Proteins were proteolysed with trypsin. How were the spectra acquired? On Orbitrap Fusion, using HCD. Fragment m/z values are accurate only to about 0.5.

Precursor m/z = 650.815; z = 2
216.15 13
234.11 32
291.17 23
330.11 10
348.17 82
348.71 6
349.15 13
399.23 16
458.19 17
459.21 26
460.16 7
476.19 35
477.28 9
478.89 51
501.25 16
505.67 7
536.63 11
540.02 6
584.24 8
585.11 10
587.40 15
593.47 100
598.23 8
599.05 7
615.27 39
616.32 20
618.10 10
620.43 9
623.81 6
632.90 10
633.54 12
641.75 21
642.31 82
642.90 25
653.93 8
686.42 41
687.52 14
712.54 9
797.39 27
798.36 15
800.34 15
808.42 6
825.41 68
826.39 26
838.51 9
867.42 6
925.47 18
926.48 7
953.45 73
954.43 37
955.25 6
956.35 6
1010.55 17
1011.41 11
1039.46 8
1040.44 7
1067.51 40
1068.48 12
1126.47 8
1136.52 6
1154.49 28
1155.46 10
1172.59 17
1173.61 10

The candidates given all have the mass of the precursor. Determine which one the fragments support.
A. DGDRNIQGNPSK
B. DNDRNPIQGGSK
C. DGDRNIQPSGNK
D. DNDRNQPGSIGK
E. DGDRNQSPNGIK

Answer: B, DNDRNPIQGGSK.

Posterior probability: 0.99
Identified fragments: 216.15 = y2-H2O, 234.11 = y2, 291.17 = y3, 330.11 = y4-H2O, 348.17 = y4, 458.19 = y5-H2O, 459.21 = y5-NH3, 460.16 = y5-NH3 13C, 476.19 = y5, 477.28 = y5 13C, 478.89 = y9^2, 501.25 = b4, 505.67 = b9^2, 584.24 = y11-H2O^2, 593.47 = y11^2, 598.23 = b5-NH3, 615.27 = b5, 616.32 = b5 13C, 642.31 = prec-H2O^2, 686.42 = y7, 687.52 = y7 13C, 797.39 = a7, 800.34 = y8, 808.42 = b7-NH3, 825.41 = b7, 826.39 = b7 13C, 925.47 = a8, 953.45 = b8, 954.43 = b8 13C, 1010.55 = b9, 1011.41 = b9 13C, 1039.46 = a10, 1067.51 = b10, 1068.48 = b10 13C, 1136.52 = b11-H2O, 1154.49 = b11, 1155.46 = b11 13C